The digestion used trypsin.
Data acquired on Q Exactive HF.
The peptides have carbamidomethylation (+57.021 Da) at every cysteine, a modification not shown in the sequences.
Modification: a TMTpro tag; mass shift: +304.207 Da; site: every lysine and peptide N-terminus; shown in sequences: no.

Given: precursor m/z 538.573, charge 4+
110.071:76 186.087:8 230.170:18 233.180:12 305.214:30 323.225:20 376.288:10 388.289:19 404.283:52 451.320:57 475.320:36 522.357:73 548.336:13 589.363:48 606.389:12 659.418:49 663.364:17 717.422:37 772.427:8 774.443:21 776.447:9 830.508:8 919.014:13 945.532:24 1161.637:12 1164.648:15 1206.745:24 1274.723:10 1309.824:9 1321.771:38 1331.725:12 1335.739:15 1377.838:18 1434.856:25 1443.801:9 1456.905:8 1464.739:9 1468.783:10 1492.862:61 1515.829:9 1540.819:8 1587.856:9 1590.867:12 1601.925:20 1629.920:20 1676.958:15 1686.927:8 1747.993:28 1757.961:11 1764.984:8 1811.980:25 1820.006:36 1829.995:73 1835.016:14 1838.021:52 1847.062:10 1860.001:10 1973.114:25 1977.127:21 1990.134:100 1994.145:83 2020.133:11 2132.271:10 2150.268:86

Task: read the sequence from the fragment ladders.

The precursor appears at m/z 538.573 with charge 4+; its neutral mass is 2150.263 Da.

The y ladder begins at 19.018 (water plus a proton) and is read from the C-terminus:
y1 451.320: +432.302 = K(+304.21)
y2 522.357: +71.037 = A
y3 659.418: +137.061 = H
y4 774.443: +115.025 = D
y5 1206.745: +432.302 = K(+304.21)
y6 1321.771: +115.026 = D
y7 1434.856: +113.085 = L/I
y9 1676.958: +242.102 = a gap that could be N + Q
y10 1747.993: +71.035 = A
Subtract the last y ion from the whole peptide (MH+): 403.28 = V with the terminal +304.21

With a proton (1.007) as the starting point, the b ladder from the N-terminus reads:
b1 404.283: +403.276 = V with the terminal +304.21
b2 475.320: +71.037 = A
b3 589.363: +114.043 = N
b4 717.422: +128.059 = Q
b5 830.508: +113.086 = L/I
b6 945.532: +115.024 = D
b7 1377.838: +432.306 = K(+304.21)
b8 1492.862: +115.024 = D
b9 1629.920: +137.058 = H
Taking water and the last b ion from MH+ leaves 503.34 = a gap that could be A + K(+304.21)

Matched to VANQLDKDHAK, 2150.263 Da calc. The ladders do not distinguish L from I.

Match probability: 99%
Fragment annotation: immonium H = 110.071, internal-AN = 186.087, intact tag = 305.214, a(1) = 376.288, b(1) = 404.283, y(1) = 451.320, b(2) = 475.320, y(2) = 522.357, internal-DK = 548.336, b(3) = 589.363, y(3) = 659.418, internal-DKD = 663.364, b(4) = 717.422, y(4) = 774.443, internal-LDKD = 776.447, b(5) = 830.508, b(6) = 945.532, y(5) = 1206.745, y(6) = 1321.771, b(7) = 1377.838, y(7) = 1434.856, b(8) = 1492.862, a(9) = 1601.925, b(9) = 1629.920, y(9) = 1676.958, y(10) = 1747.993